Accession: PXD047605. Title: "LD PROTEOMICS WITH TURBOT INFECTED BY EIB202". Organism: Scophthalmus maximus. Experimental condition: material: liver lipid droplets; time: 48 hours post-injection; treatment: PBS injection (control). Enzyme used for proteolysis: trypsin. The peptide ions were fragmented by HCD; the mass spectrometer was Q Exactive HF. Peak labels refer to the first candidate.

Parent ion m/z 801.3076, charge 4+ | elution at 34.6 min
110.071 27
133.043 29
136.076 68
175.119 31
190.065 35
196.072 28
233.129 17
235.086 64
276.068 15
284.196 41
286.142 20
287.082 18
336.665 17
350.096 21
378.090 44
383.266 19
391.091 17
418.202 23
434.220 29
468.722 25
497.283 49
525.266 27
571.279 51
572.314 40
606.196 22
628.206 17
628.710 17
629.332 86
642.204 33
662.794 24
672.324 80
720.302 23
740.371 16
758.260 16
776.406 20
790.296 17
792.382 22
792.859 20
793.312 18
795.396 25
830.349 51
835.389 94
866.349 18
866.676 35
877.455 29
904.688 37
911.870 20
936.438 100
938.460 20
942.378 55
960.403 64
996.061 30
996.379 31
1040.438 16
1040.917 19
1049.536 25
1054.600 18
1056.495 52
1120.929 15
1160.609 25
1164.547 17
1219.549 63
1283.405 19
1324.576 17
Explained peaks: y1 +R (175.119) | y3 +C[Carbamidomethyl]V (434.220) | y4 +H (571.279) | y4++ (286.142) | y5 +T (672.324) | y5++ (336.665) | y6 +Y (835.389) | y6++ (418.202) | y7 +T (936.438) | y7++ (468.722) | y8 +L (1049.536) | y8++ (525.266) | y9 +D (1164.547) | y10 +C[Carbamidomethyl] (1324.576) | y10++ (662.794) | y11++ +D (720.302) | y13++ +GY (830.349) | y14++ +Y (911.870) | y15++ +P (960.403) | y16++ +C[Carbamidomethyl] (1040.438) | y20+++ (866.349) | y21+++ +D (904.688) | y22+++ +L (942.378) | b2 +[Carbamidomethyl]-C[Carbamidomethyl]C[Carbamidomethyl] (378.090) | b4 +LD (606.196) | b9 (1283.405) | b9++ (642.204) | y12-NH3++ (793.312) | a1 (190.065) | a2 (350.096) | int DC[Carbamidomethyl]D (391.091) | H immonium (110.071) | C(cam) immonium (133.043) | Y immonium (136.076) | y20+++ 13C (866.676)
Best hit: [Carbamidomethyl]-C[Carbamidomethyl]C[Carbamidomethyl]LDGYHC[Carbamidomethyl]C[Carbamidomethyl]PYGYDC[Carbamidomethyl]DLTYTHC[Carbamidomethyl]VR
Probability: 0.90
Mods: carbamidomethylation on the N-terminus, carbamidomethylation on C1, carbamidomethylation on C2, carbamidomethylation on C8, carbamidomethylation on C9, carbamidomethylation on C15 and carbamidomethylation on C22
Elemental formula: C132H188N38O44S6
Explained intensity: 59%
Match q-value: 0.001
Observed mass: 3201.201 Da
Residues the ladder does not order: C1-C2, G5-C8, G12-Y13, C22-V23